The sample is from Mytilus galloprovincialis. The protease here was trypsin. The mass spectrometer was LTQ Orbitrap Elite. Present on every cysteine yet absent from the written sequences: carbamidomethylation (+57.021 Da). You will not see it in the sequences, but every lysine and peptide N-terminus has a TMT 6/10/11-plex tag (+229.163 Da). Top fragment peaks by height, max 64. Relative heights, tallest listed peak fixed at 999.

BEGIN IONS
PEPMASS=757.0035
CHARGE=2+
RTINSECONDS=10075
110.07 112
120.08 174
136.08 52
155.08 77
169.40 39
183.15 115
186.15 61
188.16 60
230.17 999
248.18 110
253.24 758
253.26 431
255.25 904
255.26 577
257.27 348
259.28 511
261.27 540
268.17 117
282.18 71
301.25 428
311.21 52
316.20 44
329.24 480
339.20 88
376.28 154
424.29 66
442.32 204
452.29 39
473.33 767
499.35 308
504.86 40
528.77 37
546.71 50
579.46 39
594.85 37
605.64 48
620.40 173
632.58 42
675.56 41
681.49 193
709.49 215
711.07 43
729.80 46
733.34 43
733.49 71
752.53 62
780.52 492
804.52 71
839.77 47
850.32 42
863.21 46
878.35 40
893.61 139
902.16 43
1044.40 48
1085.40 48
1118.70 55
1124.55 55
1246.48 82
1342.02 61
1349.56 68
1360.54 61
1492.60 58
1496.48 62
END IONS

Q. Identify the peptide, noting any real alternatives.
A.
- VLGPIALFPK, probability 0.99

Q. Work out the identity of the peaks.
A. 120.08 [imm(F)] | 230.17 [whole tag] | 268.17 [internal-LGP] | 282.18 [internal-PIA] | 301.25 [a1] | 329.24 [b1] | 339.20 [internal-GPIA] | 376.28 [y1] | 442.32 [b2] | 473.33 [y2] | 499.35 [b3] | 620.40 [y3] | 681.49 [a5] | 709.49 [b5] | 733.49 [y4] | 752.53 [a6] | 780.52 [b6] | 804.52 [y5] | 893.61 [b7]